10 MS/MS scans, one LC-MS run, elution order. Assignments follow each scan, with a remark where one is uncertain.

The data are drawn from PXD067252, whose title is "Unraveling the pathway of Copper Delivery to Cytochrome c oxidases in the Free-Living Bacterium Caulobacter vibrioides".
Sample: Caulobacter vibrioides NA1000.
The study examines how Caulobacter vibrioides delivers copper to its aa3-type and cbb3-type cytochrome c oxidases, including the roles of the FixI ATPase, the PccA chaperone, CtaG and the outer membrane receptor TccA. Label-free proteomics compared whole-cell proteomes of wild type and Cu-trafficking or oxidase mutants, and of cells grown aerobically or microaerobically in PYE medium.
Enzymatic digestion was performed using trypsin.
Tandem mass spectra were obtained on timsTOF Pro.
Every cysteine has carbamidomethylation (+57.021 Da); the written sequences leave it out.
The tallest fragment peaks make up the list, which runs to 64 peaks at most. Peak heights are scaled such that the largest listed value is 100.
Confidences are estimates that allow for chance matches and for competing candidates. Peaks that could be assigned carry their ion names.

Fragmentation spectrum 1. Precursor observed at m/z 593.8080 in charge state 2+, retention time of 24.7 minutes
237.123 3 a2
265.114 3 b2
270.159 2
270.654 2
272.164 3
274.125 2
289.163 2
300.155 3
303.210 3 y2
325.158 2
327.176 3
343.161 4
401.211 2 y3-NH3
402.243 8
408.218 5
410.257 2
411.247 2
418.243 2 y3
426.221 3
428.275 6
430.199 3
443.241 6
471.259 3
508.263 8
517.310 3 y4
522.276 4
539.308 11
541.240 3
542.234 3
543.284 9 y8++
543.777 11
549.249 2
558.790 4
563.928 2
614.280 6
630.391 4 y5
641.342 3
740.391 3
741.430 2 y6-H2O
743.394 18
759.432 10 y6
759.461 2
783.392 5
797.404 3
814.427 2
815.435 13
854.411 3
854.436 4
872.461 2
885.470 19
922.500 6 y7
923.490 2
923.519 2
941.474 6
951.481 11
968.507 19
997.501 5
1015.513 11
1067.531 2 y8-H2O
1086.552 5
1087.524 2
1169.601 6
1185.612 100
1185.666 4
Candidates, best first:
1. TYYELVDKR (prob. 90%)
Chemical formula: C54H83N13O17
Explained intensity: 12%
Bonds covered: 7 of 8
Specificity: one end was not made by the enzyme

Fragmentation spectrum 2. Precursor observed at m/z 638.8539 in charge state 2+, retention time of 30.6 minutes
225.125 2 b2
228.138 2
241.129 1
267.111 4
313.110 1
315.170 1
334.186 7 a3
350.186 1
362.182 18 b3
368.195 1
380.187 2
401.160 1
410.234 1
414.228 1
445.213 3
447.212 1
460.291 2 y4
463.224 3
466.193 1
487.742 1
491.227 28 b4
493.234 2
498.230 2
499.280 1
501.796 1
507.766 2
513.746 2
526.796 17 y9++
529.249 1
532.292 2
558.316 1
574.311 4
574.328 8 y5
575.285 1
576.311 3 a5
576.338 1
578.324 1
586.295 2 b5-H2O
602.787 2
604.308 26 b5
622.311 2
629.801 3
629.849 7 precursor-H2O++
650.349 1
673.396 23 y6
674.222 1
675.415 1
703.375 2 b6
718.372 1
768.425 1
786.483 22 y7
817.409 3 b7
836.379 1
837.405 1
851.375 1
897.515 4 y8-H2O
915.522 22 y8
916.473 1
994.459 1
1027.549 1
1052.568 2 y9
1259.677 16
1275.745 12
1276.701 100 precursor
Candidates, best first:
1. (pyro)-ELHELVNTALR (prob. 75%)
2. other (prob. 25%)

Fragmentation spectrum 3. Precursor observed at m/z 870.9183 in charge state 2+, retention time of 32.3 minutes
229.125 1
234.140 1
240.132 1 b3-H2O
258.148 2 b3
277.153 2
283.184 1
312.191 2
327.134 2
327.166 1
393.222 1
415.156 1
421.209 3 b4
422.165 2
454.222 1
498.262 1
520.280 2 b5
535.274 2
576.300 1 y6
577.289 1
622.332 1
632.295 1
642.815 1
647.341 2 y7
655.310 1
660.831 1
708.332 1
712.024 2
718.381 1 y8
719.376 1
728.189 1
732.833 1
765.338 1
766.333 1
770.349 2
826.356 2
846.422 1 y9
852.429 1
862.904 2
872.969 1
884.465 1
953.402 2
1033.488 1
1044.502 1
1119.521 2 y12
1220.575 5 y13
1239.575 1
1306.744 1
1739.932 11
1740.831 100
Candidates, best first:
1. SGLYVTSDAQAAAAAESK at M+1 (prob. 55%)
2. SGLYVTSDAQ(deam)AAAAAESK (prob. 30%)
3. other (prob. 15%)
Either deamidation, or the instrument picked a heavier isotope.

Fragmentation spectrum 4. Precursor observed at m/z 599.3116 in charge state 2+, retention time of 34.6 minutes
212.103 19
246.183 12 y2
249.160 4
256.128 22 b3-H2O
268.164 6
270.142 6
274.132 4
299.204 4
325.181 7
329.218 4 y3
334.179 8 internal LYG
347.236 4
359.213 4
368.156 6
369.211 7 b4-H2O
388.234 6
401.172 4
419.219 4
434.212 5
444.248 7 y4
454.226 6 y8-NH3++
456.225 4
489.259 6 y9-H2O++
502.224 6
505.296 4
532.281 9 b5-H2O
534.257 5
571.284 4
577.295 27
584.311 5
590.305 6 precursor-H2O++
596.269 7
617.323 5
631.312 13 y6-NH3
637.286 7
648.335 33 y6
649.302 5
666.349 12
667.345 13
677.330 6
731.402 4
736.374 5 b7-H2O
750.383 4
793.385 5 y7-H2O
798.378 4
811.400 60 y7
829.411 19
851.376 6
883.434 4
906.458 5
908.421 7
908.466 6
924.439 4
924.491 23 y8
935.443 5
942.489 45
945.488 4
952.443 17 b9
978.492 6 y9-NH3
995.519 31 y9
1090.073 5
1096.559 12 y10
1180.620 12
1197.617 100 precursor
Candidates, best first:
1. TTALYGFDT(-h2o)VK (prob. 70%)
2. TTALYGFD(-h2o)TVK (prob. 20%)
The site of the modification is ambiguous.

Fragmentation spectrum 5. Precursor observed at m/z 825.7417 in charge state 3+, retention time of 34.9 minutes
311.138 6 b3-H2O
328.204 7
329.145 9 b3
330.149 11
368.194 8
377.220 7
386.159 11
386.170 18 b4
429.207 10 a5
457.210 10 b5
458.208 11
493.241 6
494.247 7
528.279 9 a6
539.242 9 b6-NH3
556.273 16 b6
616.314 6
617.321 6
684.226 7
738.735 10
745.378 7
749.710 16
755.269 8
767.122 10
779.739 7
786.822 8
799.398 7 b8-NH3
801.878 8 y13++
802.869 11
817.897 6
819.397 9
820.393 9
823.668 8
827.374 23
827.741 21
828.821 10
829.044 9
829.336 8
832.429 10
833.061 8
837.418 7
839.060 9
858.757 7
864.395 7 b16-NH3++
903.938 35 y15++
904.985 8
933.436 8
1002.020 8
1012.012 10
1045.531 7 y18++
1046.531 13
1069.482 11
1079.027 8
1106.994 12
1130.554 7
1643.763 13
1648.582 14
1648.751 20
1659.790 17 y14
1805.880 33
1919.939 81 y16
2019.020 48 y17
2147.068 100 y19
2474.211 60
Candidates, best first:
1. DNVGAVIFGQDQ(deam)EIKEGDEVRR (prob. 35%)
2. DNVGAVIFGQ(deam)DQEIKEGDEVRR (prob. 30%)
3. other (prob. 35%)
The site of the modification is ambiguous.

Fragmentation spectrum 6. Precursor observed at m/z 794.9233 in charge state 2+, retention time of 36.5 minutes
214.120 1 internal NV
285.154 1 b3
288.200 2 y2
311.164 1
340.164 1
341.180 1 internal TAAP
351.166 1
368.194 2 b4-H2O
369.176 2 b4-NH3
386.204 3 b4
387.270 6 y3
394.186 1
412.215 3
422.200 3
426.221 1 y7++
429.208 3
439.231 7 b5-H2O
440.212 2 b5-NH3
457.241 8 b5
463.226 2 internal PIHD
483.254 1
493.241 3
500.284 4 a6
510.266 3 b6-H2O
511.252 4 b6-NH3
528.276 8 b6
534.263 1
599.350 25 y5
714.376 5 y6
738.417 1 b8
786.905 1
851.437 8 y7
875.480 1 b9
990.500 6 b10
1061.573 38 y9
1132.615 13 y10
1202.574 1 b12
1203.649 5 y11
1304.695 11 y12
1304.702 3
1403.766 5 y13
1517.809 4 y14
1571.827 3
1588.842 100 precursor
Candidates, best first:
1. ANVTAAPIHDPDVIR (prob. 99%)
Chemical formula: C69H113N21O22
Explained intensity: 92%
Bonds covered: 11 of 14
Specificity: one end was not made by the enzyme

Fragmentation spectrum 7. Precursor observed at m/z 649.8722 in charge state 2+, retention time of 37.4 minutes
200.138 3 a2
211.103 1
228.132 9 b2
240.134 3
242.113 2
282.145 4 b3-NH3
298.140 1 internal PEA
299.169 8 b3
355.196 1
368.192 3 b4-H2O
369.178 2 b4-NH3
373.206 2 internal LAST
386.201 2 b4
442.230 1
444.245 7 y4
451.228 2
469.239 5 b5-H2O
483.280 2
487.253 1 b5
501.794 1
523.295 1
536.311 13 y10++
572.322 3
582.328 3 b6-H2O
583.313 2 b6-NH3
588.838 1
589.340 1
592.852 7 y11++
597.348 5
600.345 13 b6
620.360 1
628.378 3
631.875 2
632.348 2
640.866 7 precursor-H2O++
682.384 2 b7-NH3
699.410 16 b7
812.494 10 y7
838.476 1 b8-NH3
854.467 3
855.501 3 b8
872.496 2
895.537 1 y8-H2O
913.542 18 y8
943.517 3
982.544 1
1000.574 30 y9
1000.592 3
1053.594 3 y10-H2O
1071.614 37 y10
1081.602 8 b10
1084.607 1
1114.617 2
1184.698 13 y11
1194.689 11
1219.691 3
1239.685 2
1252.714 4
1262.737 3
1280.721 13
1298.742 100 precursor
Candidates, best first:
1. NLASTIVRPEAK (prob. 99%)
Chemical formula: C56H99N17O18
Explained intensity: 80%
Bonds covered: 9 of 11
Specificity: one end was not made by the enzyme

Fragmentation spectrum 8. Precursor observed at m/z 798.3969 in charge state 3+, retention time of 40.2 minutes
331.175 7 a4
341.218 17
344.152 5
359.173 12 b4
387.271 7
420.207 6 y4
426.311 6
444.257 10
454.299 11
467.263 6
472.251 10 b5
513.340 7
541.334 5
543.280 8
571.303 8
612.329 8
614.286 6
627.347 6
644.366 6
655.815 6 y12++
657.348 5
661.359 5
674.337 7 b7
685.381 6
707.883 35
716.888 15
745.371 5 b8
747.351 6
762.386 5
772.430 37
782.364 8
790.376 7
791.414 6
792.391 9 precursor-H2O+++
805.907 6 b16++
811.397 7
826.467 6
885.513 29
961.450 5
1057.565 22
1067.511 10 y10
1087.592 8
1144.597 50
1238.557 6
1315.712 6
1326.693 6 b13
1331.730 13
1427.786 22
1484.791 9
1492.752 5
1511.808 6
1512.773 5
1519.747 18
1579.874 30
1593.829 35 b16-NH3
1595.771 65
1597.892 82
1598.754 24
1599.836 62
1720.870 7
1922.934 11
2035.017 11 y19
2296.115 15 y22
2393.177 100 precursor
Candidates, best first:
1. PGGFIAMAQPLKDGQVTFDDGTK (prob. 65%)
2. other (prob. 35%)

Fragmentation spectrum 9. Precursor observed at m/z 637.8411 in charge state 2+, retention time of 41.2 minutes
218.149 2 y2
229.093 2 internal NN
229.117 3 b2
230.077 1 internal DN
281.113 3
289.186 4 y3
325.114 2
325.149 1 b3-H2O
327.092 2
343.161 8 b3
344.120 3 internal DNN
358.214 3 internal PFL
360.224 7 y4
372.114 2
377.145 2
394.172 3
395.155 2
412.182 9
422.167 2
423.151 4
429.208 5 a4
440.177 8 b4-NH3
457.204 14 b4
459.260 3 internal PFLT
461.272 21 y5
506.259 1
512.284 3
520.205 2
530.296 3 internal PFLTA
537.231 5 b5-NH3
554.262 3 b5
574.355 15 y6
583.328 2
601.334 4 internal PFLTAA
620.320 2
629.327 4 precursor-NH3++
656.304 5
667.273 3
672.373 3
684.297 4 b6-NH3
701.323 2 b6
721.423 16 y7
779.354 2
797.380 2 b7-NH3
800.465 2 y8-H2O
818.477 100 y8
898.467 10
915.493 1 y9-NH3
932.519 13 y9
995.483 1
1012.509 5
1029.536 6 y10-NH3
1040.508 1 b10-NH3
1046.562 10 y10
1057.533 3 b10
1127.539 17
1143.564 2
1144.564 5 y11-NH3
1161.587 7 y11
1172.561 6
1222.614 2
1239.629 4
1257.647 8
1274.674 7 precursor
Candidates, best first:
1. LDNNPFLTAAAK (prob. 99%)
Chemical formula: C57H91N15O18
Explained intensity: 73%
Bonds covered: 10 of 11
Specificity: one end was not made by the enzyme

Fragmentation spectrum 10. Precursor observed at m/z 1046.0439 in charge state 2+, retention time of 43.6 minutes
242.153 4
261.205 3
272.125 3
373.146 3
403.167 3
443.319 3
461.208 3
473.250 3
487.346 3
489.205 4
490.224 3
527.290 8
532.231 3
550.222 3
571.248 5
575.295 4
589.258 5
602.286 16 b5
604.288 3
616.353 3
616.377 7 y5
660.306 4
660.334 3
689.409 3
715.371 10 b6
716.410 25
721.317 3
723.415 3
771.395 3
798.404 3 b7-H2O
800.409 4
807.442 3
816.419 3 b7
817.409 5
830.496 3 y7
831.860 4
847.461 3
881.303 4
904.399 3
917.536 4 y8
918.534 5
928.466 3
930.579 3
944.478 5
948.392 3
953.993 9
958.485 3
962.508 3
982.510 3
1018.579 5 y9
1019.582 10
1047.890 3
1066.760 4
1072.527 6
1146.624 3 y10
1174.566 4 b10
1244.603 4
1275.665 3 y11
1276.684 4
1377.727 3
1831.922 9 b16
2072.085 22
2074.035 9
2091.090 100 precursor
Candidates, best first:
1. LIEDMLTEQTSITQ(deam)QVLK (prob. 15%)
2. LIEDMLTEQTSITQQ(deam)VLK (prob. 10%)
3. other (prob. 75%)
The site of the modification is ambiguous.